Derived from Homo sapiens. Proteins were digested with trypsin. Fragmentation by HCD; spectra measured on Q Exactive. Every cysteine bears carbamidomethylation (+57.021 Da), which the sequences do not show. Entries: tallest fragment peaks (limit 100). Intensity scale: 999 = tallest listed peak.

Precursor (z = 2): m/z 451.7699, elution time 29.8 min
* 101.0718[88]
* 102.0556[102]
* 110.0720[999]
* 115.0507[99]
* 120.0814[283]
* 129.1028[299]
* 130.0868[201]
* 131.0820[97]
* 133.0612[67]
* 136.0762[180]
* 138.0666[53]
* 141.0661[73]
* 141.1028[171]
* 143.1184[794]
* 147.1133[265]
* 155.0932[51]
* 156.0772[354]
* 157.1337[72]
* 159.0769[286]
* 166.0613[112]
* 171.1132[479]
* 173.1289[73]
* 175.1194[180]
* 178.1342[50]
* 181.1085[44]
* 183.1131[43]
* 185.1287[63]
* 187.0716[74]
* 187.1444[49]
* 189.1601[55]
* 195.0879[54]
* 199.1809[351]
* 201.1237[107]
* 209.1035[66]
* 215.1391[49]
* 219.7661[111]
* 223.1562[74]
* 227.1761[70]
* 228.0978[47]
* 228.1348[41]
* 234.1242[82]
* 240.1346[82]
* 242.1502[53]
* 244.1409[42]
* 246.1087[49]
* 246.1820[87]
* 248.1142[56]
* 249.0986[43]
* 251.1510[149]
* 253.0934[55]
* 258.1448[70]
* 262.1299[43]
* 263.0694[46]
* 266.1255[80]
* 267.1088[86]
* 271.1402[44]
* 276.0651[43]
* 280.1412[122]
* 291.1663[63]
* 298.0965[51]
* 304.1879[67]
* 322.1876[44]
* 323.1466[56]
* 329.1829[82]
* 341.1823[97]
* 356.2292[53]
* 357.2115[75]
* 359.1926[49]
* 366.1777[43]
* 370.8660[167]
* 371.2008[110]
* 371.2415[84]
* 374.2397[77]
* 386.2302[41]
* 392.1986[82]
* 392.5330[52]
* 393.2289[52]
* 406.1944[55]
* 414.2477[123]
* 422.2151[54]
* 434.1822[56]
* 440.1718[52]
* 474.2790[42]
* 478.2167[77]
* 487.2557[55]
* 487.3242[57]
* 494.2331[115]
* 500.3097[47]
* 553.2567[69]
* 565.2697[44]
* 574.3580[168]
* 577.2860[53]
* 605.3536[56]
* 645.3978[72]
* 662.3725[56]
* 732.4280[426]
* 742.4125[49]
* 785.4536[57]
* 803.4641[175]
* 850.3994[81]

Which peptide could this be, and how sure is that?
VASASLQVK
Confidence: very high

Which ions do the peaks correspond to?
143.1184 a2; 171.1132 b2; 732.4280 y7; 129.1028 y1-H2O; 147.1133 y1; 130.0868 y1-NH3; 803.4641 y8; 574.3580 y5; 101.0718 imm(Q); 246.1820 y2; 240.1346 b3-H2O; 329.1829 b4; 374.2397 y3; 357.2115 y3-NH3; 645.3978 y6; 258.1448 b3; 785.4536 y8-H2O; 487.3242 y4; 356.2292 y3-H2O; 393.2289 y8-H2O²⁺; 359.1926 internal SASL; 246.1087 internal SAS; 228.0978 internal SAS-H2O

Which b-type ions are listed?
b2, b3 and b4.

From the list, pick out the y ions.
y1, y2, y3, y4, y5, y6, y7 and y8.

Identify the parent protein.
Bromodomain adjacent to zinc finger domain protein 2B (BAZ2B, Q9UIF8), residues 1810 to 1818.